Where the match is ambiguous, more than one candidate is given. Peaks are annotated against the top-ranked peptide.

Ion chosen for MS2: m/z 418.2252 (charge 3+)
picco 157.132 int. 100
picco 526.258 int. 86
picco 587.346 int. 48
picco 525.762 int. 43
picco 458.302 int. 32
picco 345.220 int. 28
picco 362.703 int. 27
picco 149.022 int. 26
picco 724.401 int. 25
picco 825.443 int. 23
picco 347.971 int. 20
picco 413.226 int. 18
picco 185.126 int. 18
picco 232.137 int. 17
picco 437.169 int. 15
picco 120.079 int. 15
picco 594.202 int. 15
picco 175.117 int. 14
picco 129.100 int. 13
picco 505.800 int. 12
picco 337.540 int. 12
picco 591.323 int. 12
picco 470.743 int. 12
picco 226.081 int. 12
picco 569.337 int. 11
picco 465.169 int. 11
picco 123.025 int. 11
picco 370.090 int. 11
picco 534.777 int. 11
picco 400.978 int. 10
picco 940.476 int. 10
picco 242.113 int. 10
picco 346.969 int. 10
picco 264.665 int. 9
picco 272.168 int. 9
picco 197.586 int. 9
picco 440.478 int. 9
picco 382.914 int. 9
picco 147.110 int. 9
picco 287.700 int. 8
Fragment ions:
175.12: y1
232.14: y2
345.22: y3
458.30: y4
587.35: y5
724.40: y6
362.70: y6^2+
825.44: y7
413.23: y7^2+
940.48: y8
470.74: y8^2+
534.78: y9^2+
185.13: b2
569.34: y5-H2O
525.76: y9-H2O^2+
526.26: y9-NH3^2+
157.13: a2
Best hit: ALQDTHEILGR
Conf.: 99%
Chemical formula: C53H89N17O18
Calculated monoisotopic mass: 1251.6571 Da
Cleavages seen: 9 of 10
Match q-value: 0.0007

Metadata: Recorded for this sample: organism: Nicotiana benthamiana. For digestion, trypsin was used. Fragmentation by HCD; spectra measured on Orbitrap Exploris 480.